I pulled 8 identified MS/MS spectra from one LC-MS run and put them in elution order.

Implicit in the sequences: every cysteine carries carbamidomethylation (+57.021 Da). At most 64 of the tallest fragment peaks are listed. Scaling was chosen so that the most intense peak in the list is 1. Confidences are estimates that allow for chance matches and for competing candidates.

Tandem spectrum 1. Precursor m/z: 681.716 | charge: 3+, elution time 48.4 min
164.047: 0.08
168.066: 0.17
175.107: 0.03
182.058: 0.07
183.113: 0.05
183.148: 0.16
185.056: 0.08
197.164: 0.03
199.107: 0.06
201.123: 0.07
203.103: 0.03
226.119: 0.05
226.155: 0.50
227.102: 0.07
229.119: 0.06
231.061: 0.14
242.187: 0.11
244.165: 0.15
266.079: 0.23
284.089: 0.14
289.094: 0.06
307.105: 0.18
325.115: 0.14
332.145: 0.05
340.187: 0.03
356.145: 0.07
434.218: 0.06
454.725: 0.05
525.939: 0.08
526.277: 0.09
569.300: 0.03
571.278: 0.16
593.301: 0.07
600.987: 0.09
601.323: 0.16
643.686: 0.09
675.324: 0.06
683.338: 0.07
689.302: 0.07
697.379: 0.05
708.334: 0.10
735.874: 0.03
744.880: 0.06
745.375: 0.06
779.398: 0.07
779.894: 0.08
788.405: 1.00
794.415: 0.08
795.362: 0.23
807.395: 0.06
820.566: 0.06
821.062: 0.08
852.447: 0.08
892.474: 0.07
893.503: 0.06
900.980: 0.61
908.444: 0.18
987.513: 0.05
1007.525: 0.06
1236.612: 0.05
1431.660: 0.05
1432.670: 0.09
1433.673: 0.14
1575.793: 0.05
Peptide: IKPKPIETQVISHHMQR isolated at M+1
P(correct): 0.99
Lower-ranked matches: nothing close
What each peak is: IS-H2O internal 183.11, IS internal 201.12, KP internal 226.16, b2 242.19, PIE internal 340.19, y3 434.22, y7++ 454.73, y4 571.28, y15+++ 600.99, y15+++ isotope 601.32, y16+++ 643.69, y11++ 683.34, y5 708.33, y13-H2O++ 779.40, y13-NH3++ 779.89, y13++ 788.41, y6 795.36, y14++ 852.45, y15-NH3++ 892.47, y15++ 900.98, y7 908.44, y8 1007.53, y10 1236.61, y13 1575.79

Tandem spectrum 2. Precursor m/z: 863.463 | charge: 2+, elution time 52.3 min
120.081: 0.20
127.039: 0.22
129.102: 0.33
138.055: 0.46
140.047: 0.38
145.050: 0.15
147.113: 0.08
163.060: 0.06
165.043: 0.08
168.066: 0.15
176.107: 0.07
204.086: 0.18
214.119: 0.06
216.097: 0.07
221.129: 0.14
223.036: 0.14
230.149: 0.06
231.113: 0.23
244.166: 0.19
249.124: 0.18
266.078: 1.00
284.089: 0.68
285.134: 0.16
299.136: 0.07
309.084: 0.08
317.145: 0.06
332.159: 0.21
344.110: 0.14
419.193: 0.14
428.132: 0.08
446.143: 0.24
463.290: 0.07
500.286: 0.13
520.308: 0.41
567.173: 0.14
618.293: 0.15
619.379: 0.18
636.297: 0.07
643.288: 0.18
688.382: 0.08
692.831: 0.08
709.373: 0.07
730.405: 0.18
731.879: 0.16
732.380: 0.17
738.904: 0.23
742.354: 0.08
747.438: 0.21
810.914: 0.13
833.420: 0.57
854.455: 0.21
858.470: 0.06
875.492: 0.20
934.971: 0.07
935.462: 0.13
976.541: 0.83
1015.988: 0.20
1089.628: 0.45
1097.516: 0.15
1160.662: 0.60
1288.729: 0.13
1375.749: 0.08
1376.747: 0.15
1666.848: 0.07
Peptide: FTTSQAITQQVGSTKK isolated at M+1
P(correct): 0.99
Lower-ranked matches: nothing close
What each peak is: immonium F 120.08, y1-H2O 129.10, y1 147.11, SQ internal 216.10, a2 221.13, TK internal 230.15, b2-H2O 231.11, b2 249.12, TSQ-H2O internal 299.14, TSQ internal 317.15, b3-H2O 332.16, b4-H2O 419.19, y4 463.29, y5 520.31, b6-H2O 618.29, y6 619.38, b6 636.30, y13++ 688.38, y7-NH3 730.41, y14++ 738.90, y7 747.44, precursor-NH3++ 854.46, y8-NH3 858.47, y8 875.49, y9 976.54, y10 1089.63, y11 1160.66, y12 1288.73, y13 1375.75, y13 isotope 1376.75

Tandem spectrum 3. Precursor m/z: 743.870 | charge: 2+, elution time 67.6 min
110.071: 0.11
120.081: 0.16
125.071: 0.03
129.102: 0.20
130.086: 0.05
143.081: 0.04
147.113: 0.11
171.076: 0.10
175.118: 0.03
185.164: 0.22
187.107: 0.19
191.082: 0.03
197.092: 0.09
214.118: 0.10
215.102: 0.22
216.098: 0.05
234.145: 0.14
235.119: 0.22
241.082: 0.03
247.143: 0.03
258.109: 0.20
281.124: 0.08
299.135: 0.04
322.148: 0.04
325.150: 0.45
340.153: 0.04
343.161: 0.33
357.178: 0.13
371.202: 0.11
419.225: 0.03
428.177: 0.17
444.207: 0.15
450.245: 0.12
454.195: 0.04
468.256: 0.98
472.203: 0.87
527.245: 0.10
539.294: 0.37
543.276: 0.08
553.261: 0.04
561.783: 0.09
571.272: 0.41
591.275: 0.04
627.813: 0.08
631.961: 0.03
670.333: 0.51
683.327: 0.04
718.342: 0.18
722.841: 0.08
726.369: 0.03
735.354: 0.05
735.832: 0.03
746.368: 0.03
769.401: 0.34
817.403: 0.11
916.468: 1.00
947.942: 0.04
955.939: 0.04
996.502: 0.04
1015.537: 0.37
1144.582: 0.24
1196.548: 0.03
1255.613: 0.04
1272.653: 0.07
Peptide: (+26)-TSQEVFVMAPHSK
P(correct): 0.90
Lower-ranked matches: nothing close
What each peak is: immonium H 110.07, immonium F 120.08, y1-H2O 129.10, y1-NH3 130.09, y1 147.11, a2 187.11, b2-H2O 197.09, b2 215.10, SQ internal 216.10, y2 234.15, PH internal 235.12, VF internal 247.14, QE internal 258.11, PHS internal 322.15, b3-H2O 325.15, b3 343.16, QEV internal 357.18, y3 371.20, a4 444.21, y4-H2O 450.25, b4-H2O 454.20, y4 468.26, b4 472.20, y5 539.29, a5 543.28, b5-H2O 553.26, b5 571.27, y11-H2O++ 627.81, y6 670.33, b6 718.34, precursor-NH3++ 735.35, y7 769.40, b7 817.40, y8 916.47, y9 1015.54, y10 1144.58, y11-NH3 1255.61

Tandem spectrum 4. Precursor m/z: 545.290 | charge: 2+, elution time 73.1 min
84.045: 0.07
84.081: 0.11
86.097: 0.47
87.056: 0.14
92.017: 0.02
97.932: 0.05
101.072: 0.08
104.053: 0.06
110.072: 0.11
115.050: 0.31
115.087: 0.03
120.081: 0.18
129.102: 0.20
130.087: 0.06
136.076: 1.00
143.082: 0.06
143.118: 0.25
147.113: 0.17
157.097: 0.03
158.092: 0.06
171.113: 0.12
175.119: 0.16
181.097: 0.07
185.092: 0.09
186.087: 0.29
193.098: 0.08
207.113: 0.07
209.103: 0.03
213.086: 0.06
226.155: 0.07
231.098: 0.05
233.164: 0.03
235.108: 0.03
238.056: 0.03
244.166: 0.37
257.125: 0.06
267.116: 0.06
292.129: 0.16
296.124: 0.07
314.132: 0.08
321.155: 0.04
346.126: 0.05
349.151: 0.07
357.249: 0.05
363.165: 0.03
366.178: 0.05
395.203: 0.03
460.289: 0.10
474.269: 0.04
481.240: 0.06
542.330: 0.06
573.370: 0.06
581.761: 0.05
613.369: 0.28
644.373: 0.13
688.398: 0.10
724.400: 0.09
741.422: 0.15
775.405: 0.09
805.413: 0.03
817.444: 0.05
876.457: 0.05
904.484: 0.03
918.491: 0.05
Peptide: (carb)-AAYQAANLPK
P(correct): 0.85
Lower-ranked matches: nothing close
What each peak is: immonium Q-NH3 84.05, immonium K-NH3 84.08, immonium L/I 86.10, a1 87.06, immonium Q 101.07, b1 115.05, AA-CO internal 115.09, y1-H2O 129.10, y1-NH3 130.09, immonium Y 136.08, AA internal 143.08, y1 147.11, a2 158.09, b2 186.09, AY-CO internal 207.11, y2-H2O 226.16, AY internal 235.11, y2 244.17, AAN internal 257.13, YQ internal 292.13, a3 321.16, b3 349.15, y3 357.25, AYQ internal 363.17, y5 542.33, y6 613.37, y7-NH3 724.40, y7 741.42, y8 904.48

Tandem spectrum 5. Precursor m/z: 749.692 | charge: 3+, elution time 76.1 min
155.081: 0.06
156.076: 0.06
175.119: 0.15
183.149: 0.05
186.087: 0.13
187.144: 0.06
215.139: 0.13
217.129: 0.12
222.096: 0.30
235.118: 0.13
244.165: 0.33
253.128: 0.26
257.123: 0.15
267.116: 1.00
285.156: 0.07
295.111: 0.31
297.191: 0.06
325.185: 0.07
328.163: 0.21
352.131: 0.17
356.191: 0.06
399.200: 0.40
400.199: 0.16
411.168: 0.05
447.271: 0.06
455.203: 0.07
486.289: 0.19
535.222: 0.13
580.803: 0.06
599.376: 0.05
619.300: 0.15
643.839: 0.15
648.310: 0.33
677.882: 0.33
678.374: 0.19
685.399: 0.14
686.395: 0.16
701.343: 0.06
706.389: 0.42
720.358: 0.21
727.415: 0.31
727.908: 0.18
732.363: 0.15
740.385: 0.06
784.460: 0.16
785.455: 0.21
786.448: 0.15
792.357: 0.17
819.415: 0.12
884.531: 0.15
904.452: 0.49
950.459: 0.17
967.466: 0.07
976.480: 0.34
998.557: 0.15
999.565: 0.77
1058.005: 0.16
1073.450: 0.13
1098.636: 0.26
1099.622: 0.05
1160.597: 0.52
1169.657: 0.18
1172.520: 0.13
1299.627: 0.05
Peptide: MYGSPGEGGHLPLMVTSQQEK isolated at M+1
P(correct): 0.90
Lower-ranked matches: nothing close
What each peak is: a2 267.12, b2 295.11, b3 352.13, PGEGGH internal 535.22, y10++ 580.80, y5 619.30, y6 720.36, y7 819.42, y17++ 904.45, y8 950.46, y19-H2O++ 967.47, y19++ 976.48, y20++ 1058.01, y10 1160.60

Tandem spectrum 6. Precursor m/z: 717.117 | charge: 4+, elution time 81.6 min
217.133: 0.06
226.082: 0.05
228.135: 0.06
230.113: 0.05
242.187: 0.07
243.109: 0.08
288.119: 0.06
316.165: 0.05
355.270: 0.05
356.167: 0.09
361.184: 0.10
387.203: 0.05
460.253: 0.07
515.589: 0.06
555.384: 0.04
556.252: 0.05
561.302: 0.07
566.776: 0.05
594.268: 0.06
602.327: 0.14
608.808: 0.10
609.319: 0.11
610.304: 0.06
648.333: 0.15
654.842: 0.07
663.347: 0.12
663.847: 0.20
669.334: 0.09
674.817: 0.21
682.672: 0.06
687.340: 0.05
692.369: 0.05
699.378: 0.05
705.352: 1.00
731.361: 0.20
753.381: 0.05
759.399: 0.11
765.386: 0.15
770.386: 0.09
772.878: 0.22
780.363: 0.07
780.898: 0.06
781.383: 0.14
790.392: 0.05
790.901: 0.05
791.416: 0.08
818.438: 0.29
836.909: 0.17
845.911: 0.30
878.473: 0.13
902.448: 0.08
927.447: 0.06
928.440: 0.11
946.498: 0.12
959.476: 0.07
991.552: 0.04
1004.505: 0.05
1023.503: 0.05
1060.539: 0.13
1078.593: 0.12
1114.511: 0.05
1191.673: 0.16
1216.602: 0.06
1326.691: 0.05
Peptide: AFHAELTPHQSEITQINQLGSTVGER isolated at M+2
P(correct): 0.99
Lower-ranked matches: nothing close
What each peak is: IN internal 228.14, TQ internal 230.11, NQ internal 243.11, b3 356.17, y3 361.18, y4 460.25, b5 556.25, y5 561.30, b10++ 566.78, b11++ 610.30, y6 648.33, b6 669.33, b12++ 674.82, b18+++ 682.67, y7-H2O 687.34, y7 705.35, b13++ 731.36, b7 770.39, b14-H2O++ 772.88, y8 818.44, b15-H2O++ 836.91, b15++ 845.91, b16++ 902.45, y9 946.50, b17++ 959.48, b9 1004.51, b18++ 1023.50, y10 1060.54

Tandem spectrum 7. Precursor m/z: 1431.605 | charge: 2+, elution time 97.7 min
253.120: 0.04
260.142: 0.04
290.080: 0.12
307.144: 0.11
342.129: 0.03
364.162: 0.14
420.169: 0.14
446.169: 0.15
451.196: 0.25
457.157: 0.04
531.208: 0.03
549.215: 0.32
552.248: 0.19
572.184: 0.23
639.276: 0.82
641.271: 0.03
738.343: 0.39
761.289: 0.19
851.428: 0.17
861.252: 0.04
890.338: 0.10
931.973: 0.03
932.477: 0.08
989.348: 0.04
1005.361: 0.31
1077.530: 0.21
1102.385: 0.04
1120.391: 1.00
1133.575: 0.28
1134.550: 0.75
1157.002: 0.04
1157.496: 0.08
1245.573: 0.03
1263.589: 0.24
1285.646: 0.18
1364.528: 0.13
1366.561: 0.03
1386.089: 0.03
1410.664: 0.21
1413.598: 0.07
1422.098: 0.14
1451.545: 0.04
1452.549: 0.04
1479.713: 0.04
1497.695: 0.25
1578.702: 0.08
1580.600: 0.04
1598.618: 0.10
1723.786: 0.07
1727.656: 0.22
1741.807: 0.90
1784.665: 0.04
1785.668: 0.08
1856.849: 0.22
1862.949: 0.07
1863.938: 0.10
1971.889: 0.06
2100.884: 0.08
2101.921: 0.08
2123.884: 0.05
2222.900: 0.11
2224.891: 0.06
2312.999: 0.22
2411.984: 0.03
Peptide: MKCEPDEDDPFSFEGPEIVSTSGCK isolated at M+1
P(correct): 0.99
Lower-ranked matches: nothing close
What each peak is: b2 260.14, CE internal 290.08, y2 307.14, EPD internal 342.13, y3 364.16, b3 420.17, y4 451.20, PDED internal 457.16, b4-H2O 531.21, b4 549.22, y5 552.25, PDEDD internal 572.18, y6 639.28, y7 738.34, b6 761.29, y8 851.43, b7 890.34, b8 1005.36, y10 1077.53, b9-H2O 1102.39, b9 1120.39, y11 1134.55, y21++ 1157.00, y21++ isotope 1157.50, y12-H2O 1245.57, y12 1263.59, b11 1364.53, y13 1410.66, precursor-H2O++ 1422.10, b12 1451.55, b12 isotope 1452.55, y14 1497.70, b13-H2O 1580.60, b13 1598.62, y16-H2O 1723.79, b14 1727.66, y16 1741.81, b15 1784.67, b15 isotope 1785.67, y17 1856.85, y18 1971.89, y19 2100.88, b18 2123.88, b19 2222.90, y21 2313.00

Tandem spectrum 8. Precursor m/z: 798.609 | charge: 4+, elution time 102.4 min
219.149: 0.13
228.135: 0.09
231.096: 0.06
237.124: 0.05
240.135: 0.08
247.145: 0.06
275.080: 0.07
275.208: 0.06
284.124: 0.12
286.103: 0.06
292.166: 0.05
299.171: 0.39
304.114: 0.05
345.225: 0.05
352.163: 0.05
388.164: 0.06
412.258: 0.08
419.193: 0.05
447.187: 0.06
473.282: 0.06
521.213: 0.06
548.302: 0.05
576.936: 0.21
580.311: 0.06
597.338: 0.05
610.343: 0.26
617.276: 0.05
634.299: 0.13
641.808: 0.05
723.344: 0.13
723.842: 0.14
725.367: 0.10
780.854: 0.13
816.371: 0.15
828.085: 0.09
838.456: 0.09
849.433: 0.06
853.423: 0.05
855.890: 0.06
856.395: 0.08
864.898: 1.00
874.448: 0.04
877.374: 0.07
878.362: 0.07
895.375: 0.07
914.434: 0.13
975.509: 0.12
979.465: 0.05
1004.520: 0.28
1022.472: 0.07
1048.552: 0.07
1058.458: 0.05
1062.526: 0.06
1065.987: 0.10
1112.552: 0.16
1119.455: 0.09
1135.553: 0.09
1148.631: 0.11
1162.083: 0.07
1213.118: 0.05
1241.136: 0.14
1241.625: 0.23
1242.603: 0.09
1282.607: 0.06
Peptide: FVCNICTYSSEVPADYFCHLDHQGLR isolated at M+3
P(correct): 0.99
Lower-ranked matches: nothing close
What each peak is: a2 219.15, NI internal 228.14, b2 247.15, CN internal 275.08, PAD internal 284.12, SSE-H2O internal 286.10, QGL internal 299.17, SSE internal 304.11, y3 345.23, CNI internal 388.16, PADY internal 447.19, y4 473.28, b4 521.21, y14+++ 576.94, y5 610.34, b5-NH3 617.28, b5 634.30, y10++ 641.81, y11++ 723.34, y11++ isotope 723.84, y6 725.37, y12++ 780.85, y13++ 816.37, y7 838.46, y14-H2O++ 855.89, y14-NH3++ 856.40, y14++ 864.90, b7-H2O 877.37, b7-NH3 878.36, b7 895.38, y15++ 914.43, y8 975.51, y17++ 1022.47, b8 1058.46, y18++ 1065.99, y9 1135.55, y10 1282.61

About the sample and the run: Source species: Nematostella vectensis. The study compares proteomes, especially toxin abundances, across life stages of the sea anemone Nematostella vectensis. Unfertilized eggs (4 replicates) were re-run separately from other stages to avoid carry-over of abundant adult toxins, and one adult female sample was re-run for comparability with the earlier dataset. Digestion was done with trypsin. These are HCD spectra acquired on Q Exactive.